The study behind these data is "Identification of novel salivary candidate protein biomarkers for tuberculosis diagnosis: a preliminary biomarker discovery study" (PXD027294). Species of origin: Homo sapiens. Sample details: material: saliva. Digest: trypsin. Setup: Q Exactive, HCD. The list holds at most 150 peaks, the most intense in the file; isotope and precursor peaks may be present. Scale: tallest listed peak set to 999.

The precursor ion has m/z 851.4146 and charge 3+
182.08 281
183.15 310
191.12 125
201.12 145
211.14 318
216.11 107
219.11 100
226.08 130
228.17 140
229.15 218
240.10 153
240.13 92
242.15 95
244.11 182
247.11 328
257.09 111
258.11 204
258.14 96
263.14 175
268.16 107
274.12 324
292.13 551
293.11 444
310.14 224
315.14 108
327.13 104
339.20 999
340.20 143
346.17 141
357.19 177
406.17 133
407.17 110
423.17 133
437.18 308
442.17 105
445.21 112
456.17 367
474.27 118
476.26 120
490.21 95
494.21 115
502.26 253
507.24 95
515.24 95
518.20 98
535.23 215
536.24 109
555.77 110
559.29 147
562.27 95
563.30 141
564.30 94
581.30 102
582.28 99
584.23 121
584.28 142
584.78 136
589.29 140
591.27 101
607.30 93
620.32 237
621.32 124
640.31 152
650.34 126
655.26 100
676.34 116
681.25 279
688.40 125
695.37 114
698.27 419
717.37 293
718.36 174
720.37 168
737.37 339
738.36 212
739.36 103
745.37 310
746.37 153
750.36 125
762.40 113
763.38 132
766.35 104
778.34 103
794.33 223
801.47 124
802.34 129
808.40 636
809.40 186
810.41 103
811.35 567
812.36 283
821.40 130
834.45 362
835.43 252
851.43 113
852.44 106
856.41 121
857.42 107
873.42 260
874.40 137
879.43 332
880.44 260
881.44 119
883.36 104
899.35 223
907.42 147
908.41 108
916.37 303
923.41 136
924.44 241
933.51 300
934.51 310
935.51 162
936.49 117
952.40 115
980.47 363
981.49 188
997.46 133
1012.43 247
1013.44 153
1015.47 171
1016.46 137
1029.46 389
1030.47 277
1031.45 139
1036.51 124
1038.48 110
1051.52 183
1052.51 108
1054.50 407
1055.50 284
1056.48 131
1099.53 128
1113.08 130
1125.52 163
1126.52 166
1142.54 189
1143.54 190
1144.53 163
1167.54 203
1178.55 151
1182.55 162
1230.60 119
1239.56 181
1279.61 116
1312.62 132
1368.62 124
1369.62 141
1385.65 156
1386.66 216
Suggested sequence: FAPDNEQNILWGLPLQYGWQY (0.90)
Formula: C122H166N28O33
Mass error: +1.9 ppm
Matched intensity: 20%
Cleavages seen: 9 of 20
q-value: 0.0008
Protein match: Protein LEG1 homolog (LEG1, Q6P5S2)
Organism: Homo sapiens
Peptide ends: one end was not made by the enzyme
Fragment matches: 182.08 is y1, 191.12 is a2, 219.11 is b2, 292.13 is y2-H2O, 293.11 is y2-NH3, 310.14 is y2, 535.23 is y4-H2O, 802.34 is b7, 899.35 is b8-NH3, 916.37 is b8, 1012.43 is b9-NH3, 1029.46 is b9, 1030.47 is b9 13C, 1054.50 is y8, 1055.50 is y8 13C, 1125.52 is b10-NH3, 1142.54 is b10, 1143.54 is b10 13C, 1144.53 is b10 13C2, 1368.62 is b12-NH3, 1369.62 is b12-NH3 13C, 1385.65 is b12, 1386.66 is b12 13C